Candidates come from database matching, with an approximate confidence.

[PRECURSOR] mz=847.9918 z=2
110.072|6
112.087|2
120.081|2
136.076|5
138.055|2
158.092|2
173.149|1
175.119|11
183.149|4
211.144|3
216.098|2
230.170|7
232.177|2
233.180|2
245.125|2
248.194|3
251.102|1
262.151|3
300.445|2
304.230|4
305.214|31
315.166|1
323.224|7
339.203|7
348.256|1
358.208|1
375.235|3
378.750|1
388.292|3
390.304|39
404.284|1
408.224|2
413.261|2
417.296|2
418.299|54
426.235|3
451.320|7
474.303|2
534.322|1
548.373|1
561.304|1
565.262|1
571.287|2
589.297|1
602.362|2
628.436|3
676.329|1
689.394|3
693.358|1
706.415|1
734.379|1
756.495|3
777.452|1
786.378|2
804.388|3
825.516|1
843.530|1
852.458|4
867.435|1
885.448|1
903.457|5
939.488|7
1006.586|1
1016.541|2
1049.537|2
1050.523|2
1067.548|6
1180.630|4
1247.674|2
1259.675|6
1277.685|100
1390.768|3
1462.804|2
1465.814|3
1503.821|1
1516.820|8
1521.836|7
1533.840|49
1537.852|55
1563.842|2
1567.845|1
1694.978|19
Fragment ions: y11 (1277.685); b1 (418.299); a1 (390.304); cleaved tag (305.214); prec (1694.978); y1 (175.119); int PLQ (339.203); y8 (939.488); y9 (1067.548); y11-H2O (1259.675); imm(Y) (136.076); int PL-CO (183.149); y10 (1180.630); y7 (852.458); int PL (211.144); y6 (689.394); b3 (628.436); y3 (375.235); y2 (262.151); int PLQS (426.235); b4 (756.495); y9-H2O (1049.537); int QS (216.098); y2-NH3 (245.125); y1-NH3 (158.092); imm(R-NH3) (112.087); y5 (602.362); y9-NH3 (1050.523); y4 (474.303); int SQV (315.166); b5 (843.530); int SY (251.102); int PLQSYS (676.329); b5-H2O (825.516); b6 (1006.586); y3-NH3 (358.208); int PLQSY (589.297)
Assignment: (tmtpro)-IPLQSYSQVISR, probability 0.99
PTMs: a TMTpro tag on the N-terminus
Chemical formula: C70[13C]7H128N18[15N]2O22
Error: +0.2 ppm
Intensity explained: 61%
Backbone bonds with an ion: 11 of 11
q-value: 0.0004
Protein match: Popeye domain-containing protein 2 (POPDC2, Q9HBU9)
Location: 340-351
Species: Homo sapiens
Observed mass: 1693.969 Da
Residues the ladder does not order: none

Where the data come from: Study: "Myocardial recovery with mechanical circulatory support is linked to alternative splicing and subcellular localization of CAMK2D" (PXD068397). The sample originates from Homo sapiens. The proteins had been digested by trypsin. Data acquired on Q Exactive HF-X. Processing: isotope clusters collapsed and converted to charge 1; other peaks left as measured.